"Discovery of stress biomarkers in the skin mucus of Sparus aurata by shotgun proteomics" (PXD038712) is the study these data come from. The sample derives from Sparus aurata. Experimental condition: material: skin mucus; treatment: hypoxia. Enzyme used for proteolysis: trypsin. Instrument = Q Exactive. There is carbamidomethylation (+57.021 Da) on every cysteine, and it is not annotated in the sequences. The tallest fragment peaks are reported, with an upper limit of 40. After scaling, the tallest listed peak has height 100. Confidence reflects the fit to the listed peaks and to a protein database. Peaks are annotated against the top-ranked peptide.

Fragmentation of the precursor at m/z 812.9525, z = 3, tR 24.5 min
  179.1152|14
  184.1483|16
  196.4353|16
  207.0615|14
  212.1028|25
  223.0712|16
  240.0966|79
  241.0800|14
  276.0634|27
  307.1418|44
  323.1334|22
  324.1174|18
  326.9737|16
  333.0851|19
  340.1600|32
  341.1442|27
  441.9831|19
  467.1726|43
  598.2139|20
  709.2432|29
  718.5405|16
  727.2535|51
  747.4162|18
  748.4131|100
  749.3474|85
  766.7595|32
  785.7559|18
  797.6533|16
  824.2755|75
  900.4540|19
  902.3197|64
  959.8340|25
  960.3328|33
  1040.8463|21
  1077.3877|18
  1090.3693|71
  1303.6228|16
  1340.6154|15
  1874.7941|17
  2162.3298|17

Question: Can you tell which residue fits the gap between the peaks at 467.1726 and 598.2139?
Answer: A gap of 131.0413 fits methionine (M), residue mass 131.0405.

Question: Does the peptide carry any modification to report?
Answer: No, there is none to report.

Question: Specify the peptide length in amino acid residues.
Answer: Peptide length = 20 residues.

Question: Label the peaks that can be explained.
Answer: y2 +CK = 307.1418; y3 +C = 467.1726; y4 +M = 598.2139; y5 +E = 727.2535; y11++ = 709.2432; y12++ +D = 766.7595; y13++ +D = 824.2755; y15++ +GV = 902.3197; y16++ +D = 959.8340; y18++ +TC = 1090.3693; b2-H2O = 240.0966; b2-NH3 = 241.0800; b3-H2O = 341.1442; int. CD = 276.0634; int. CDG = 333.0851; y16++ isotope = 960.3328

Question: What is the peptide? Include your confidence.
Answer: EQTCDGVDDCGDRSDEMCCK (very high)

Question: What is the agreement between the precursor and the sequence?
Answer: The error is -1.5 ppm relative to the theoretical m/z of 812.9537.

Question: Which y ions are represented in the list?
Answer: y2, y3, y4, y5, y11, y12, y13, y15, y16 and y18.